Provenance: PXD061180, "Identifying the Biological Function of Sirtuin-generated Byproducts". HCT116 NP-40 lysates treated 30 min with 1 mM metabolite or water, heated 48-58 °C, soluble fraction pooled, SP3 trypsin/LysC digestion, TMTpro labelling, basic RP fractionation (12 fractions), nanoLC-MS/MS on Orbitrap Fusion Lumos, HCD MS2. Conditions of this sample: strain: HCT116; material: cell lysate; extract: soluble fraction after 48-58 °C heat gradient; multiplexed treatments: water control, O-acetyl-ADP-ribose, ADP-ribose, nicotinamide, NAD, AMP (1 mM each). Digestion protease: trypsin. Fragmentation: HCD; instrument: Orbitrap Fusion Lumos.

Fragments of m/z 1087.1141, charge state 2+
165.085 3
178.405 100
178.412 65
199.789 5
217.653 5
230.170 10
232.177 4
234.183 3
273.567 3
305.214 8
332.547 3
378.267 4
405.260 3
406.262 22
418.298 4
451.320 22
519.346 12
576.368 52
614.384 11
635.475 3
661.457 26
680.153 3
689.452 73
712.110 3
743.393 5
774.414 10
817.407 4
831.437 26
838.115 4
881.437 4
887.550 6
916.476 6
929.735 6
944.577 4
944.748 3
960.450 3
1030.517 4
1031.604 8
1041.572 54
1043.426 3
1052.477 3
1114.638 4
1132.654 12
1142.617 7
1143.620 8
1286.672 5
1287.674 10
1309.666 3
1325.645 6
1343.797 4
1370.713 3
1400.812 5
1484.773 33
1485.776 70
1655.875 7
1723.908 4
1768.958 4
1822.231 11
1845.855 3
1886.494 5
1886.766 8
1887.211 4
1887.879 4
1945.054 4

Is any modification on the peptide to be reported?
Yes, record a TMTpro tag on the N-terminus, carbamidomethylation on C13 and a TMTpro tag on K15.

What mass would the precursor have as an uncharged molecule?
First m/z − 1.00728, then × 2: 2172.214 Da.

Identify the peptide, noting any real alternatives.
(+304.21)-TLGLPTGSTPLGC(+57.02)YK(+304.21) (prob. 0.99)

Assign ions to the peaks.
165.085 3 none
178.405 100 none
178.412 65 none
199.789 5 none
217.653 5 none
230.170 10 none
232.177 4 none
234.183 3 none
273.567 3 none
305.214 8 whole tag
332.547 3 none
378.267 4 a1
405.260 3 none
406.262 22 b1
418.298 4 none
451.320 22 y1
519.346 12 b2
576.368 52 b3
614.384 11 y2
635.475 3 none
661.457 26 a4
680.153 3 none
689.452 73 b4
712.110 3 none
743.393 5 none
774.414 10 y3
817.407 4 none
831.437 26 y4
838.115 4 none
881.437 4 none
887.550 6 b6
916.476 6 none
929.735 6 none
944.577 4 b7
944.748 3 none
960.450 3 none
1030.517 4 none
1031.604 8 b8
1041.572 54 y6
1043.426 3 none
1052.477 3 none
1114.638 4 b9-H2O
1132.654 12 b9
1142.617 7 y7
1143.620 8 y7 isotope
1286.672 5 y9
1287.674 10 none
1309.666 3 none
1325.645 6 none
1343.797 4 none
1370.713 3 none
1400.812 5 none
1484.773 33 y11
1485.776 70 none
1655.875 7 none
1723.908 4 none
1768.958 4 none
1822.231 11 none
1845.855 3 none
1886.494 5 none
1886.766 8 none
1887.211 4 none
1887.879 4 none
1945.054 4 none

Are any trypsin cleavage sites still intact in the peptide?
None present.